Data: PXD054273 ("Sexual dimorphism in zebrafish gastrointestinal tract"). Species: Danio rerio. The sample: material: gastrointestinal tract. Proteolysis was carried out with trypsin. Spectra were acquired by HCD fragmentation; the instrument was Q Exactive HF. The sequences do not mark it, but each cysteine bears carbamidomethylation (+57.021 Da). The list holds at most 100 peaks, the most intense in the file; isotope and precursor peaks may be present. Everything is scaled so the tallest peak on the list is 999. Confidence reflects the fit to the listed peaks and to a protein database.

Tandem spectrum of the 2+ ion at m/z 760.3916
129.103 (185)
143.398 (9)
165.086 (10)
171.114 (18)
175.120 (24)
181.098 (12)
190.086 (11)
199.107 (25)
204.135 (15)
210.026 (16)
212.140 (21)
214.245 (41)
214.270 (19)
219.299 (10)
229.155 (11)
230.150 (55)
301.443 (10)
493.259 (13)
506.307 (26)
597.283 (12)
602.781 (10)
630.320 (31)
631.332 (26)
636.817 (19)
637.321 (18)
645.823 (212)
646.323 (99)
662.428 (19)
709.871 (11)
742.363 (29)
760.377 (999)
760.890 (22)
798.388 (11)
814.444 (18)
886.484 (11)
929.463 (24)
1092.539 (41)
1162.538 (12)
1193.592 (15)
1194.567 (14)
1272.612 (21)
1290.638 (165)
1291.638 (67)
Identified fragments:
y2 204.135
y5 493.259
y6 630.320
y8 814.444
y9 929.463
y10 1092.539
y11 1193.592
y12 1290.638
y12²⁺ 645.823
y13²⁺ 709.871
b2 230.150
y1-H2O 129.103
y12-H2O 1272.612
y12-H2O²⁺ 636.817
b2-H2O 212.140
internal-PT-CO 171.114
internal-PT-H2O 181.098
internal-PT 199.107
y12-H2O²⁺ M+1 637.321
y12²⁺ M+1 646.323
y12 M+1 1291.638
Potential peptides:
1) TKPTYDALHSTTGK (prob. 99%)
Monoisotopic mass: 1518.7678 Da; Precursor error: +0.5 ppm; Intensity explained: 45%; Bond coverage: 9 of 13; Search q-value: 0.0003; From protein: Sucrase-isomaltase, intestinal (si, A0AC58HWA7); Residues: 1447-1460; Taxon: Danio rerio; Measured neutral mass: 1518.769 Da; Termini: one end was not made by the enzyme